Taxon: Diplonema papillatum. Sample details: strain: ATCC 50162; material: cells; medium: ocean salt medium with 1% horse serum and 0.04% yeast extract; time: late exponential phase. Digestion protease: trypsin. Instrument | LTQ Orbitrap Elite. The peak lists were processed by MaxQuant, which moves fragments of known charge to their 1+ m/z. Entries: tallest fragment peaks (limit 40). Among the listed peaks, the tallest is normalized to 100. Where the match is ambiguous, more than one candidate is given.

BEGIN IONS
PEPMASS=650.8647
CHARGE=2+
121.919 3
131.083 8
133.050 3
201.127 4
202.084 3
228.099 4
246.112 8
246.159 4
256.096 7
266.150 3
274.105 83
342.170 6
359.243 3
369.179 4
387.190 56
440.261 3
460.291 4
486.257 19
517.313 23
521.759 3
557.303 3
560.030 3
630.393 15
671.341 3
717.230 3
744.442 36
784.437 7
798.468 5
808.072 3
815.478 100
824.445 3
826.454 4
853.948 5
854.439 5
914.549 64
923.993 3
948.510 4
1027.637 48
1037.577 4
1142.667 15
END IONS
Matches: {"[Carbamidomethyl]-TDLVANLGTIAR": "very likely, 85%"}
Molecular formula: C55H97N17O19
Calculated mass: 1299.7147 Da
Error: +0.1 ppm
Intensity explained: 86%
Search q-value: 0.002
From protein: Heat shock protein 90 (HSP-90, Q8I8Z4)
Observed mass: 1299.715 Da
Order taken from the database: A11-R12
Peak identities: 131.083 a1, 246.112 a2, 246.159 y2, 256.096 b2-H2O, 274.105 b2, 359.243 y3, 369.179 b3-H2O, 387.190 b3, 460.291 y4, 486.257 b4, 517.313 y5, 630.393 y6, 671.341 b6, 744.442 y7, 815.478 y8, 914.549 y9, 1027.637 y10, 1037.577 b10-H2O, 1142.667 y11